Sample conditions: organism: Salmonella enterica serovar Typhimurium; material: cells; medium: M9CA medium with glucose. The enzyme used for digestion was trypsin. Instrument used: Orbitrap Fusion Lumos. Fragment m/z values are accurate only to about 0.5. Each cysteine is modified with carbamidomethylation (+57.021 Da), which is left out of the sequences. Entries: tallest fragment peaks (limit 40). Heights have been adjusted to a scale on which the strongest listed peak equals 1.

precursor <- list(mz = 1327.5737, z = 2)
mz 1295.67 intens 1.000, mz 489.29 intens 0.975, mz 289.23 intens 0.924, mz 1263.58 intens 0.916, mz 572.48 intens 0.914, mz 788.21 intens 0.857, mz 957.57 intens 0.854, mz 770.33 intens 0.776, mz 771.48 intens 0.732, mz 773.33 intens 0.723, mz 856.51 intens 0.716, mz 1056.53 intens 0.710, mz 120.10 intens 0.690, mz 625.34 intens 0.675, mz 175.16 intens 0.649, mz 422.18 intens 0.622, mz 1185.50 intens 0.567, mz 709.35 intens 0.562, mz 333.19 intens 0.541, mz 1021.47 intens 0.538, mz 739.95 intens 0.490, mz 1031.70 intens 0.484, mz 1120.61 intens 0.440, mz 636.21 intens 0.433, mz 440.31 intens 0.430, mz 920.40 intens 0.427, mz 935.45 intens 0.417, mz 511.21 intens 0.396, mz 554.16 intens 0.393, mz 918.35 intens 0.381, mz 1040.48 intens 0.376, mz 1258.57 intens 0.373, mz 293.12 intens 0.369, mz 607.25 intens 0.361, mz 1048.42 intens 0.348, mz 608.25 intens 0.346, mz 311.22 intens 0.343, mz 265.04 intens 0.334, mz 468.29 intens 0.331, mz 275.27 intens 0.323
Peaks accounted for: y1 (175.16); y2 (289.23); y4 (489.29); y5 (636.21); y6 (773.33); y7 (920.40); y8 (1021.47); y9 (1120.61); b2 (293.12); b3 (440.31); b4 (511.21); b5 (625.34); b7 (935.45); b8 (1048.42); b9 (1185.50); b3-H2O (422.18); b5-H2O (607.25); b6-H2O (770.33); a2 (265.04); imm. F (120.10)
Candidate peptides:
1. EYFANYFLHM(+15.99)SDVTFHM(+15.99)AENR 0.99
Modifications: oxidation on M10 and oxidation on M17
Theoretical neutral mass: 2653.1366 Da
Precursor error: -1.4 ppm
Bonds covered: 15 of 20
Precursor neutral mass: 2653.133 Da
Residues the ladder does not order: E1-Y2, Y6-F7, M10-D12, A18-E19